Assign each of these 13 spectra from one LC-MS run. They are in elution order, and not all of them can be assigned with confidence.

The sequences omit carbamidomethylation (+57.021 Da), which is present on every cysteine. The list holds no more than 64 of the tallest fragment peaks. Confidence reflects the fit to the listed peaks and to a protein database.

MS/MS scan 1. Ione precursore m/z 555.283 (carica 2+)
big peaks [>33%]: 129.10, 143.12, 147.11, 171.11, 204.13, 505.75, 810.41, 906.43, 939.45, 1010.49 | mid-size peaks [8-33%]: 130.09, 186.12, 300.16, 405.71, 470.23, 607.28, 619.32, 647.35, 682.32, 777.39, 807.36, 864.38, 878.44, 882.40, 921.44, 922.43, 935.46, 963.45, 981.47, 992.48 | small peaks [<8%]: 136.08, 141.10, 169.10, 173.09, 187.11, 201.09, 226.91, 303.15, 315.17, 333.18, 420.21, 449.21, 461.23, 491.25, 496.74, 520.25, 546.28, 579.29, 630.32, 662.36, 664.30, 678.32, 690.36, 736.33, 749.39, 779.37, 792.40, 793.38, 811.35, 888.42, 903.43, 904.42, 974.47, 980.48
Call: VAEYRASEGK
Assignment confidence: 99%
Peak identities: {"147.11": "y1 +K", "204.13": "y2 +G", "333.18": "y3 +E", "420.21": "y4 +S", "491.25": "y5 +A", "647.35": "y6 +R", "810.41": "y7 +Y", "405.71": "y7²⁺", "939.45": "y8 +E", "470.23": "y8²⁺", "1010.49": "y9 +A", "505.75": "y9²⁺", "171.11": "b2 +VA", "300.16": "b3 +E", "619.32": "b5 +YR", "690.36": "b6 +A", "777.39": "b7 +S", "906.43": "b8 +E", "963.45": "b9 +G", "129.10": "y1-H2O", "130.09": "y1-NH3", "186.12": "y2-H2O", "187.11": "y2-NH3", "315.17": "y3-H2O", "630.32": "y6-NH3", "792.40": "y7-H2O", "793.38": "y7-NH3", "921.44": "y8-H2O", "922.43": "y8-NH3", "461.23": "y8-H2O²⁺", "992.48": "y9-H2O", "496.74": "y9-H2O²⁺", "888.42": "b8-H2O", "143.12": "a2", "662.36": "a6", "749.39": "a7", "878.44": "a8", "935.46": "a9", "546.28": "precursor-H2O²⁺", "173.09": "int(AE-CO)", "201.09": "int(AE)", "449.21": "int(EYR)", "520.25": "int(AEYR)", "136.08": "imm Y"}

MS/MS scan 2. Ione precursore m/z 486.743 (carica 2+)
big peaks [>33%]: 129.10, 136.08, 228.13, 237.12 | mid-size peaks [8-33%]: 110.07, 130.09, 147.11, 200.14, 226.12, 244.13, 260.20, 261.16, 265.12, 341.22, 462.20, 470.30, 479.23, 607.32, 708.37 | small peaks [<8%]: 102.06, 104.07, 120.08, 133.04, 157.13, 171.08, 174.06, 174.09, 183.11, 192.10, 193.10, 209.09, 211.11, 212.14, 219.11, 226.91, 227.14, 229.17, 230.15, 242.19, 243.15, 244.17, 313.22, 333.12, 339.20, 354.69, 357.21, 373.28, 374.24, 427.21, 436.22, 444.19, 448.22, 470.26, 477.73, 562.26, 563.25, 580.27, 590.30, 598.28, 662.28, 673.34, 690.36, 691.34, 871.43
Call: TYTKW[Dioxidation]NK
Assignment confidence: 90%
Peak identities: {"147.11": "y1 +K", "261.16": "y2 +N", "479.23": "y3 +W[Dioxidation]", "607.32": "y4 +K", "708.37": "y5 +T", "354.69": "y5²⁺", "871.43": "y6 +Y", "436.22": "y6²⁺", "265.12": "b2 +TY", "129.10": "y1-H2O", "130.09": "y1-NH3", "243.15": "y2-H2O", "244.13": "y2-NH3", "462.20": "y3-NH3", "590.30": "y4-NH3", "690.36": "y5-H2O", "691.34": "y5-NH3", "427.21": "y6-H2O²⁺", "237.12": "a2", "477.73": "precursor-H2O²⁺", "212.14": "int(TK-H2O)", "230.15": "int(TK)", "333.12": "int(W[Dioxidation]N)", "448.22": "int(TKW[Dioxidation])", "562.26": "int(TKW[Dioxidation]N)", "136.08": "imm Y"}

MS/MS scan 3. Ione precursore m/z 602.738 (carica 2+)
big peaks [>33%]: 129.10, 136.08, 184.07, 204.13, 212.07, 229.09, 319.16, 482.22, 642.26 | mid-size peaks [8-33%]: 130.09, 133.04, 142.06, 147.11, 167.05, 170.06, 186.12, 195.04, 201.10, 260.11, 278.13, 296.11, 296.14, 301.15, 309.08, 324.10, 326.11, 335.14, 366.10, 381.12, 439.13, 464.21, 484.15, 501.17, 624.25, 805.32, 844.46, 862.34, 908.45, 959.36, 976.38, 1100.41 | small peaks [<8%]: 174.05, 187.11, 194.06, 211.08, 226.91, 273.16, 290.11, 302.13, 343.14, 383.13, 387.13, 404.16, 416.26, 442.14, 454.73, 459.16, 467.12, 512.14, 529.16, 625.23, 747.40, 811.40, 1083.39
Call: NNNGYCYN[Deamidated]GK
Assignment confidence: 99%
Peak identities: {"147.11": "y1 +K", "204.13": "y2 +G", "319.16": "y3 +N[Deamidated]", "482.22": "y4 +Y", "642.26": "y5 +C", "805.32": "y6 +Y", "862.34": "y7 +G", "976.38": "y8 +N", "229.09": "b2 +NN", "343.14": "b3 +N", "129.10": "y1-H2O", "130.09": "y1-NH3", "186.12": "y2-H2O", "187.11": "y2-NH3", "301.15": "y3-H2O", "302.13": "y3-NH3", "464.21": "y4-H2O", "625.23": "y5-NH3", "959.36": "y8-NH3", "211.08": "b2-H2O", "212.07": "b2-NH3", "326.11": "b3-NH3", "383.13": "b4-NH3", "201.10": "a2", "296.11": "int(YC-CO)", "324.10": "int(YC)", "335.14": "int(NGY)", "381.12": "int(GYC)", "439.13": "int(CYN[Deamidated])", "133.04": "imm C(cam)", "136.08": "imm Y"}

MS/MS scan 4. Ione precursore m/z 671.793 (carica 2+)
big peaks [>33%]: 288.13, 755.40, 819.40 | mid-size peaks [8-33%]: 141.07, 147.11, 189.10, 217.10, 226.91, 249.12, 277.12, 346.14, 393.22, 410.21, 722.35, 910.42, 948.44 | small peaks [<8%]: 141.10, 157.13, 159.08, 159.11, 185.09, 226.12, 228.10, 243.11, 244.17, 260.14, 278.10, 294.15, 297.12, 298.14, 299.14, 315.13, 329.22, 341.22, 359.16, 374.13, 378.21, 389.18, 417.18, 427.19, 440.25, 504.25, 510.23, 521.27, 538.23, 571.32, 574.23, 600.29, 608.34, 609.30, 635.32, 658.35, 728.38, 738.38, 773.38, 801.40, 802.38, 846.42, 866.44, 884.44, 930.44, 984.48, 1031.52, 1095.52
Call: SCFEPNSQM[Oxidation]VK
Assignment confidence: 98%
Peak identities: {"147.11": "y1 +K", "393.22": "y3 +M[Oxidation]V", "521.27": "y4 +Q", "722.35": "y6 +NS", "819.40": "y7 +P", "410.21": "y7²⁺", "948.44": "y8 +E", "1095.52": "y9 +F", "329.22": "y3-CH4SO", "504.25": "y4-NH3", "658.35": "y6-CH4SO", "755.40": "y7-CH4SO", "801.40": "y7-H2O", "802.38": "y7-NH3", "378.21": "y7-CH4SO²⁺", "884.44": "y8-CH4SO", "930.44": "y8-H2O", "1031.52": "y9-CH4SO", "299.14": "int(PNS)", "427.19": "int(PNSQ)", "574.23": "int(PNSQM[Oxidation])"}

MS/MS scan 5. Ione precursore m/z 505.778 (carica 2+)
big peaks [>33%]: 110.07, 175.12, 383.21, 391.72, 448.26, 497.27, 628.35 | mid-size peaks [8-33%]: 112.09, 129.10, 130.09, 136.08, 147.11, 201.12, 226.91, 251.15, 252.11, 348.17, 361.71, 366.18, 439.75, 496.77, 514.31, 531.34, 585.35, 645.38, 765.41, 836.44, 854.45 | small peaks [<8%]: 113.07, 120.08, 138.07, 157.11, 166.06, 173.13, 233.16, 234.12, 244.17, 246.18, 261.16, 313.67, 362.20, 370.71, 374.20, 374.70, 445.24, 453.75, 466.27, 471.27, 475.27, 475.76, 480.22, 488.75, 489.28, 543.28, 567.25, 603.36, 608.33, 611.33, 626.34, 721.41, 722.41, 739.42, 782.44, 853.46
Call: DLHNSLRR
Assignment confidence: 99%
Peak identities: {"175.12": "y1 +R", "531.34": "y4 +SLR", "645.38": "y5 +N", "782.44": "y6 +H", "391.72": "y6²⁺", "448.26": "y7²⁺ +L", "366.18": "b3 +DLH", "480.22": "b4 +N", "567.25": "b5 +S", "836.44": "b7 +LR", "157.11": "y1-H2O", "514.31": "y4-NH3", "628.35": "y5-NH3", "765.41": "y6-NH3", "383.21": "y6-NH3²⁺", "439.75": "y7-NH3²⁺", "348.17": "b3-H2O", "201.12": "a2", "496.77": "precursor-H2O²⁺", "497.27": "precursor-NH3²⁺", "251.15": "int(LH)", "252.11": "int(HN)", "471.27": "int(NSLR)", "110.07": "imm H", "112.09": "imm R-NH3"}

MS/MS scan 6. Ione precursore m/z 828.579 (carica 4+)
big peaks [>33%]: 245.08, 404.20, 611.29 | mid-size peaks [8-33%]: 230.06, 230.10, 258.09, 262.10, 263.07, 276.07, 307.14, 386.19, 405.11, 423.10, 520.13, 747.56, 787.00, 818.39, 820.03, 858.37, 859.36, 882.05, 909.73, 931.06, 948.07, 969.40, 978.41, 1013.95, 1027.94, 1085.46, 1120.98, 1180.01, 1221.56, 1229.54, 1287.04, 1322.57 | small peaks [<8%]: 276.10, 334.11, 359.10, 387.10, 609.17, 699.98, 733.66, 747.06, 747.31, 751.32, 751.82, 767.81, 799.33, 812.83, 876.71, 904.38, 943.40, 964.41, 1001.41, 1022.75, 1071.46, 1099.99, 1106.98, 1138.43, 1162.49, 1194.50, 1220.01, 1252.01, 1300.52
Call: DECDM[Oxidation]ADVCTGRSAECTDSFQRNGQPCK isolated at M+1
Assignment confidence: 90%
Peak identities: {"307.14": "y2 +CK", "404.20": "y3 +P", "611.29": "y10²⁺", "699.98": "y18³⁺", "1099.99": "y19²⁺ +T", "733.66": "y19³⁺", "1180.01": "y20²⁺ +C", "787.00": "y20³⁺", "1229.54": "y21²⁺ +V", "820.03": "y21³⁺", "1287.04": "y22²⁺ +D", "858.37": "y22³⁺", "1322.57": "y23²⁺ +A", "882.05": "y23³⁺", "931.06": "y24³⁺ +M[Oxidation]", "969.40": "y25³⁺ +D", "1022.75": "y26³⁺ +C", "245.08": "b2 +DE", "405.11": "b3 +C", "520.13": "b4 +D", "386.19": "y3-H2O", "387.10": "b3-H2O", "230.10": "int(PC-CO)", "258.09": "int(PC)", "263.07": "int(DM[Oxidation])", "276.07": "int(CD)", "334.11": "int(DM[Oxidation]A)", "423.10": "int(CDM[Oxidation])"}

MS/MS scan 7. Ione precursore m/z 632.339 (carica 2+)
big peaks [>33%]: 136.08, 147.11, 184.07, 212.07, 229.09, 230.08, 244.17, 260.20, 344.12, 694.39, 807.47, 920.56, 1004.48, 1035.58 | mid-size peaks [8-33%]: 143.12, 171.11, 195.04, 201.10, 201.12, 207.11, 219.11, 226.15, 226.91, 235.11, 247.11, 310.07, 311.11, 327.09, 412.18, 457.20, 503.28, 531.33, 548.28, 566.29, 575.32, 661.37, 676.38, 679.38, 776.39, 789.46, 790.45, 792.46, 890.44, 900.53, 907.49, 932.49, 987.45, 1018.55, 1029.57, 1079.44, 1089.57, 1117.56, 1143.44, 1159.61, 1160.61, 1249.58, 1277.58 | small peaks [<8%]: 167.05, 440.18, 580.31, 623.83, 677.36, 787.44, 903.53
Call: NNDLLYRN[Deamidated]LK
Assignment confidence: 99%
Peak identities: {"147.11": "y1 +K", "260.20": "y2 +L", "531.33": "y4 +RN[Deamidated]", "694.39": "y5 +Y", "807.47": "y6 +L", "920.56": "y7 +L", "1035.58": "y8 +D", "575.32": "y9²⁺ +N", "229.09": "b2 +NN", "344.12": "b3 +D", "457.20": "b4 +L", "1004.48": "b8", "1117.56": "b9 +L", "677.36": "y5-NH3", "790.45": "y6-NH3", "903.53": "y7-NH3", "1018.55": "y8-NH3", "212.07": "b2-NH3", "327.09": "b3-NH3", "440.18": "b4-NH3", "987.45": "b8-NH3", "201.10": "a2", "1089.57": "a9", "623.83": "precursor-NH3²⁺", "548.28": "int(LYRN[Deamidated])", "136.08": "imm Y"}

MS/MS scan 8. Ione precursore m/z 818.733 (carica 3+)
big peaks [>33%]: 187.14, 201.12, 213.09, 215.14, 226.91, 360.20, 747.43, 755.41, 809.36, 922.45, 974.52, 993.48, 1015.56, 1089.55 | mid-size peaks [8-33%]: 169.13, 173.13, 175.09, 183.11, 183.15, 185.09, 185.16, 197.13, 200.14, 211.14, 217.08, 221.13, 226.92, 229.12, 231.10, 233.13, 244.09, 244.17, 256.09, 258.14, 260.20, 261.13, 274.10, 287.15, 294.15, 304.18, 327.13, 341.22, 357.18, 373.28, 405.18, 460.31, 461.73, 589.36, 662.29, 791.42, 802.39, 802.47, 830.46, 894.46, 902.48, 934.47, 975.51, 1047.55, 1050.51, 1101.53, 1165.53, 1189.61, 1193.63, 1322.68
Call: QHKYTSIAEVQAQMEEEYLR isolated at M+1
Assignment confidence: 50%
Peak identities: nothing assigned

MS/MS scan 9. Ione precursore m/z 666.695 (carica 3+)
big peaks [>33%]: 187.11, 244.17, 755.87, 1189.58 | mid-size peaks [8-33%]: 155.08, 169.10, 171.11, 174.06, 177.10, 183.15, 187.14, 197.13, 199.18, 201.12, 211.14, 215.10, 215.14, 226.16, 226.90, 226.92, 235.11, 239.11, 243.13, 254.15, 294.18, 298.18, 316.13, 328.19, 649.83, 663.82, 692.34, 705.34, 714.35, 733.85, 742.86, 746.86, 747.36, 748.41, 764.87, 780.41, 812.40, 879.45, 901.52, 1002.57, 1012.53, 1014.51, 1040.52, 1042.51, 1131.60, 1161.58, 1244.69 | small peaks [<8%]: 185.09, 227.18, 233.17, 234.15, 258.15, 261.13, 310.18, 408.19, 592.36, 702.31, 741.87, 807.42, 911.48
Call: GFTRLW[Trp->Kynurenin]NYFHTTLIPK
Assignment confidence: 35%
Peak identities: {"244.17": "y2 +PK", "879.45": "b7", "1042.51": "b8 +Y", "1189.58": "b9 +F", "663.82": "b10²⁺ +H", "714.35": "b11²⁺ +T", "764.87": "b12²⁺ +T", "226.16": "y2-H2O", "705.34": "b11-H2O²⁺", "755.87": "b12-H2O²⁺", "812.40": "b13-H2O²⁺", "177.10": "a2", "1014.51": "a8", "1161.58": "a9"}

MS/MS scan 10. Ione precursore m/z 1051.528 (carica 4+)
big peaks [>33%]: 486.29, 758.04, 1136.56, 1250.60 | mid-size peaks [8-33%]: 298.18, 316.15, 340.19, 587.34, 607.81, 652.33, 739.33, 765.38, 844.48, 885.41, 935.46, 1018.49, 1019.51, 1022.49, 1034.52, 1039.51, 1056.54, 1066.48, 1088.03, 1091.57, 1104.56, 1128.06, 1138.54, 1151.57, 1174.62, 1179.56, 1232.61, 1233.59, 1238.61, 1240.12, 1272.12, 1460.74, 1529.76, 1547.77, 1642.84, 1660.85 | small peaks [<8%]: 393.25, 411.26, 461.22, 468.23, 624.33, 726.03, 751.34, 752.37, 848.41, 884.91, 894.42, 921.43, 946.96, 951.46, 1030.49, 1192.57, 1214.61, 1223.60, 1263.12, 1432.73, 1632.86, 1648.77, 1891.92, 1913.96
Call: LDSPVSNSEHIAPLSLPSSPPSVGSVCHIM[Oxidation]GW[Trp->Kynurenin]GSITPIEK
Assignment confidence: 40%
Peak identities: {"486.29": "y4", "587.34": "y5 +T", "844.48": "y8 +GSI", "1091.57": "y10 +GW[Trp->Kynurenin]", "1238.61": "y11 +M[Oxidation]", "1648.77": "y14 +CHI", "1891.92": "y17 +GSV", "1039.51": "y19²⁺ +SV", "1088.03": "y20²⁺ +P", "1136.56": "y21²⁺ +P", "758.04": "y21³⁺", "1223.60": "y23²⁺ +SS", "1272.12": "y24²⁺ +P", "848.41": "y24³⁺", "316.15": "b3 +LDS", "1066.48": "b10", "1179.56": "b11 +I", "1250.60": "b12 +A", "1460.74": "b14 +PL", "1547.77": "b15 +S", "1660.85": "b16 +L", "1174.62": "y11-CH4SO", "1030.49": "y19-H2O²⁺", "1104.56": "y21-CH4SO²⁺", "1240.12": "y24-CH4SO²⁺", "1263.12": "y24-H2O²⁺", "1529.76": "b15-H2O", "765.38": "b15-H2O²⁺", "1642.84": "b16-H2O", "1913.96": "b19-H2O", "1151.57": "a11", "1632.86": "a16", "298.18": "int(PLS)", "340.19": "int(PIE)", "411.26": "int(PLSL)"}

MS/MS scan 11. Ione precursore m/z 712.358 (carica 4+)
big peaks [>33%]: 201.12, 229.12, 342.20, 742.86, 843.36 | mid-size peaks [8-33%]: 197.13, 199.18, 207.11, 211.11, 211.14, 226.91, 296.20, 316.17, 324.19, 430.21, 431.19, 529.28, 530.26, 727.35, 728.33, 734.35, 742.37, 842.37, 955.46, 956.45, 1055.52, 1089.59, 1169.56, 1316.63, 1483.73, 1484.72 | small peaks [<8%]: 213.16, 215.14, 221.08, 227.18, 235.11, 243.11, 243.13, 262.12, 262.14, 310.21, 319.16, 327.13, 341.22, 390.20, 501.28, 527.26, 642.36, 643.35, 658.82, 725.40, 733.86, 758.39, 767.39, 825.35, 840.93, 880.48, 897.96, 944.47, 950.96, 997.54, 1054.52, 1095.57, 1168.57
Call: unknown

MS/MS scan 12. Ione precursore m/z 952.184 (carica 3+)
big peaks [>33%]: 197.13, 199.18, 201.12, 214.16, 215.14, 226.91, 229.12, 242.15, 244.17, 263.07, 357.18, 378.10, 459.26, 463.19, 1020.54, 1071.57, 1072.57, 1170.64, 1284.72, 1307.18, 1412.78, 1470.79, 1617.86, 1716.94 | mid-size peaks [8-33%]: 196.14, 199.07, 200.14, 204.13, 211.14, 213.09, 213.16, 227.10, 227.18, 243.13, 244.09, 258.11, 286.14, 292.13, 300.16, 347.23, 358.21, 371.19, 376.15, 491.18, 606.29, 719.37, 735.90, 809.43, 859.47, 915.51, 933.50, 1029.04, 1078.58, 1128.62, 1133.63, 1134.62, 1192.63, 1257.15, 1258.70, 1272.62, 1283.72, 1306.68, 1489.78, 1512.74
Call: VNLLSFTGSTQVGKQVGLMVQERFGR isolated at M+3
Assignment confidence: 55%
Peak identities: {"1192.63": "y10", "1020.54": "b10", "1716.94": "b17", "915.51": "b18²⁺ +L"}

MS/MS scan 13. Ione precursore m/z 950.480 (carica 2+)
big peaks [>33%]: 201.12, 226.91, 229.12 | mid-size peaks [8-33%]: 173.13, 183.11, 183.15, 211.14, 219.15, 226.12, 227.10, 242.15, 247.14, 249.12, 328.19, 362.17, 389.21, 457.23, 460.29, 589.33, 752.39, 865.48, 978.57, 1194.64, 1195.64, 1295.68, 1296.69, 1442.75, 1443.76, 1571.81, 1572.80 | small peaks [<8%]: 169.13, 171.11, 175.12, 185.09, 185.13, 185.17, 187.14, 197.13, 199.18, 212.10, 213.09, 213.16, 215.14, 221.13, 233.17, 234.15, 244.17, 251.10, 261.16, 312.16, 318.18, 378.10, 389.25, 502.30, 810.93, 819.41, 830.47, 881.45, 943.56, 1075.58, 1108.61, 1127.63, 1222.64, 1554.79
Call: VFDYTEW[Oxidation]IQSIIAGNK
Assignment confidence: 40%
Peak identities: {"261.16": "y2 +NK", "318.18": "y3 +G", "389.21": "y4 +A", "502.30": "y5 +I", "830.47": "y8 +QSI", "943.56": "y9 +I", "247.14": "b2 +VF", "362.17": "b3 +D", "1127.63": "y10-H2O", "219.15": "a2"}

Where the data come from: For digestion, trypsin was used. Spectra were acquired by HCD fragmentation; the instrument was Orbitrap Exploris 480.